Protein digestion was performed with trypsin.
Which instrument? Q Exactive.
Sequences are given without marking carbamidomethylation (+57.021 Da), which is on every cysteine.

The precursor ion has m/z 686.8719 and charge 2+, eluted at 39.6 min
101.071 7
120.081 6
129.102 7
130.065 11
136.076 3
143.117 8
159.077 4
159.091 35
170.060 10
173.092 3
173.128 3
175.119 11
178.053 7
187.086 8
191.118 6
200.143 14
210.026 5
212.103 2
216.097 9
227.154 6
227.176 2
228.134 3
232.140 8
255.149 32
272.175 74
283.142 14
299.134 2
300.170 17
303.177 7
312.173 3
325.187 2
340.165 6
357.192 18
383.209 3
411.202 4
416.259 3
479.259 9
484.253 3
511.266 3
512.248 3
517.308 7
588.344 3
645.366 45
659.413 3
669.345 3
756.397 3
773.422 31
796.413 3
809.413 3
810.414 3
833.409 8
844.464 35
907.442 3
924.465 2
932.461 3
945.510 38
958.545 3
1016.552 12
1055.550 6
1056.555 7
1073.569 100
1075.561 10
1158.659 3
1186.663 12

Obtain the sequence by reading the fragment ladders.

With a charge of 2+, the precursor at m/z 686.8719 amounts to 1371.729 Da as a neutral molecule.

y ladder, read from the C-terminal end, beginning with water plus a proton (19.018):
y1 175.119: +156.101 = R
y2 232.140: +57.021 = G
y3 303.177: +71.037 = A
y4 416.259: +113.082 = L/I
y5 517.308: +101.049 = T
y6 588.344: +71.036 = A
y7 645.366: +57.022 = G
y8 773.422: +128.056 = Q
y9 844.464: +71.042 = A
y10 945.510: +101.046 = T
y11 1016.552: +71.042 = A
y12 1073.569: +57.017 = G
Beyond the last y ion, up to the whole peptide (MH+): 299.17 = a gap that may be L/I + W (this step gives no order)

b ions, from the N-terminus, starting at a proton (1.007):
b2 300.170: +299.163 = a gap that may be L/I + W (this step gives no order)
b3 357.192: +57.022 = G

These singly charged ions give only part of the sequence: [299.163]GATAQGATLAGR. L is written for L/I.

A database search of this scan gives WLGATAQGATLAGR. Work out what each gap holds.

299.163 = WL (calculated 299.163)
Total: 1371.726 Da calculated, 1371.729 Da from the precursor.

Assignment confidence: very strong, 99%
Marked peaks: y12 1073.57, a2 272.18, y7 645.37, y10 945.51, y9 844.46, imm. W 159.09, y8 773.42, b3 357.19, b2 300.17, y11 1016.55, y1 175.12, y2 232.14, y12-18 M+1 1056.56, imm. Q 101.07, y3 303.18, y5 517.31, y12-18 1055.55, y8-17 756.40, y6 588.34, b5-18 511.27, int. AT 173.09, y4 416.26